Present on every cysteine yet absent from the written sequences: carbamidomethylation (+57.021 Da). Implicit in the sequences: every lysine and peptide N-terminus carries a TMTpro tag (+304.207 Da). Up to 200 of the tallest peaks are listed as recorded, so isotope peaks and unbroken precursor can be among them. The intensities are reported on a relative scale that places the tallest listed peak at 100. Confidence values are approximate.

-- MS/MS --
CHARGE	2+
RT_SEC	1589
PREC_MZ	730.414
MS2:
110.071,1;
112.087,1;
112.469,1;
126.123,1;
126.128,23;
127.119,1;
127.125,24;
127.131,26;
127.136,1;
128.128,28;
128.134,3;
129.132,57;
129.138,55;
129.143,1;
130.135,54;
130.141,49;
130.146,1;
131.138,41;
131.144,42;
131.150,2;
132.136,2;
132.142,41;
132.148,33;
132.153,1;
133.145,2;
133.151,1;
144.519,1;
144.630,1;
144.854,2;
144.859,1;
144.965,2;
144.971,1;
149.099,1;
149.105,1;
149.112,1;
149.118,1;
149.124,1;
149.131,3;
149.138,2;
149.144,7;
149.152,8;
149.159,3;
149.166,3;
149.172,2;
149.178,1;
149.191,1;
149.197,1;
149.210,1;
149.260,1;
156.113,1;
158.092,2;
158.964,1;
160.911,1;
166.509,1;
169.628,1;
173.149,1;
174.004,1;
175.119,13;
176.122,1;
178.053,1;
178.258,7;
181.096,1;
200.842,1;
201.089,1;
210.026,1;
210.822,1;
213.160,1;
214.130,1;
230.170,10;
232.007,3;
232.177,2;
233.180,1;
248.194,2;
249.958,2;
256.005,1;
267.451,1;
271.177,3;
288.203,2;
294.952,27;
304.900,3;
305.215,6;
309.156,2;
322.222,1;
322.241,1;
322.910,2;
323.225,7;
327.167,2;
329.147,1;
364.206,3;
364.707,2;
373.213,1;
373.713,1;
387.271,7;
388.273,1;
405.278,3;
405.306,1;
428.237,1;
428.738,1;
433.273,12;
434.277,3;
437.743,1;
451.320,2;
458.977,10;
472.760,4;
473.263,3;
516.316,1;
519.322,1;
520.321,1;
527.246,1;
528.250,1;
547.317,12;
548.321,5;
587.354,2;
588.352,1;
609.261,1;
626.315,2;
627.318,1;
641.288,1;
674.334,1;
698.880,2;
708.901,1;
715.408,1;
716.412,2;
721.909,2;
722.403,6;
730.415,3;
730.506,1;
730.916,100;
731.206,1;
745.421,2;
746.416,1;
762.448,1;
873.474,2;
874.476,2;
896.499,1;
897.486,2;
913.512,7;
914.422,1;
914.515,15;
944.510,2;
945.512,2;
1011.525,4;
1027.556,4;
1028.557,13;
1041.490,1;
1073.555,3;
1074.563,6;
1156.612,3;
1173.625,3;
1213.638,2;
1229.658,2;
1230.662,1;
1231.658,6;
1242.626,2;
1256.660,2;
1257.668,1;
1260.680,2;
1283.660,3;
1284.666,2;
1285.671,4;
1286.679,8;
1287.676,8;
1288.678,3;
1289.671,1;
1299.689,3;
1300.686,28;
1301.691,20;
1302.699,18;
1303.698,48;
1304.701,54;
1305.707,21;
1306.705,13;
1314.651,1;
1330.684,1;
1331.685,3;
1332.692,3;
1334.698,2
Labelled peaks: 112.09 imm(R-NH3) | 126.12 reporter ion | 126.13 reporter ion | 127.12 reporter ion | 127.13 reporter ion | 127.13 reporter ion | 127.14 reporter ion | 128.13 reporter ion | 128.13 reporter ion | 129.13 reporter ion | 129.14 reporter ion | 129.14 reporter ion | 130.14 reporter ion | 130.14 reporter ion | 130.15 reporter ion | 131.14 reporter ion | 131.14 reporter ion | 131.15 reporter ion | 132.14 reporter ion | 132.14 reporter ion | 132.15 reporter ion | 132.15 reporter ion | 133.15 reporter ion | 133.15 reporter ion | 158.09 y1-NH3 | 175.12 y1 | 176.12 y1+i | 271.18 y2-NH3 | 288.20 y2 | 305.22 intact tag | 387.27 y3 | 388.27 y3+i | 405.28 a1 | 433.27 b1 | 434.28 b1+i | 516.32 y4 | 519.32 a2 | 547.32 b2 | 548.32 b2+i | 587.35 y5 | 588.35 y5+i | 715.41 y6 | 730.42 precursor²⁺ | 745.42 b4 | 873.47 b5 | 913.51 y8 | 944.51 b6 | 945.51 b6+i | 1027.56 y9 | 1073.56 b7
Interpretation: QNPTQAEVLR
Match confidence: 0.99
Modified residues: only the fixed ones; Chemical formula: C56[13C]7H107N17[15N]2O20; Intensity explained: 49%; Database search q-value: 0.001; Source protein: Myosin light chain 3 (Myl3, P09542); Location: 94-103; Specificity: one end was not made by the enzyme; Order not shown by the fragments: P3-T4

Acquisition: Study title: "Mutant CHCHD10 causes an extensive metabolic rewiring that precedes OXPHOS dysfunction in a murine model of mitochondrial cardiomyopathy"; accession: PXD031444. In terms of species, the sample is from Mus musculus. The digest was prepared with trypsin. MS instrument: Orbitrap Fusion Lumos | fragmentation: HCD.